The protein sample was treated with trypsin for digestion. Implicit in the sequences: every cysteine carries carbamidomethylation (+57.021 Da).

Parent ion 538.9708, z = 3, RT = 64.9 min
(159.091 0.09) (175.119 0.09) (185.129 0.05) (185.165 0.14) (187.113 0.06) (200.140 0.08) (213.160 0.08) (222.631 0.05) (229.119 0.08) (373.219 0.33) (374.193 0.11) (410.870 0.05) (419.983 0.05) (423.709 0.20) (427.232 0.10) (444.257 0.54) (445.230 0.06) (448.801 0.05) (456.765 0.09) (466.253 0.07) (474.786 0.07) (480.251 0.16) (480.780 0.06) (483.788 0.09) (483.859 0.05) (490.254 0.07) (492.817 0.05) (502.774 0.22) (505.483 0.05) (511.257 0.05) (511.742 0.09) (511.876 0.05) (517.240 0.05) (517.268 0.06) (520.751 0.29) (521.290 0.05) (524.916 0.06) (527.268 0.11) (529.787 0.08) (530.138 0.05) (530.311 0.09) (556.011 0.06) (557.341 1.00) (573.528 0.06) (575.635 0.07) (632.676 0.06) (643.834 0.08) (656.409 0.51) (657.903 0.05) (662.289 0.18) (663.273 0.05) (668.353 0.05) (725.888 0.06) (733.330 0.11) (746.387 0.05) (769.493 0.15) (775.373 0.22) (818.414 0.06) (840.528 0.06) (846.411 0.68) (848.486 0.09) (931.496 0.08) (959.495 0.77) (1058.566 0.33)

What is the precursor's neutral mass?
With 1.00728 as the proton mass, (m/z − 1.00728) × 3 = 1613.891 Da.

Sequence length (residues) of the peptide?
Its length is 15 residues.

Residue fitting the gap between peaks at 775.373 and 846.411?
The gap comes to 71.038. The residue that fits is alanine (A), residue mass 71.037.

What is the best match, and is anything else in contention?
DFRDGAIALVIAPTR, 0.99

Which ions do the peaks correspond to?
ion	m/z
y1	175.119
internal AI	185.129
internal LV-CO	185.165
y3++	187.113
internal LV	213.160
y4++	222.631
y3	373.219
b8++	423.709
y4-NH3	427.232
y4	444.257
b9++	480.251
b10++	529.787
y5	557.341
y6	656.409
b6	662.289
y7	769.493
b7	775.373
a8	818.414
y8	840.528
b8	846.411
a9	931.496
b9	959.495
b10	1058.566

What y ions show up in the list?
y1, y3, y4, y5, y6, y7 and y8.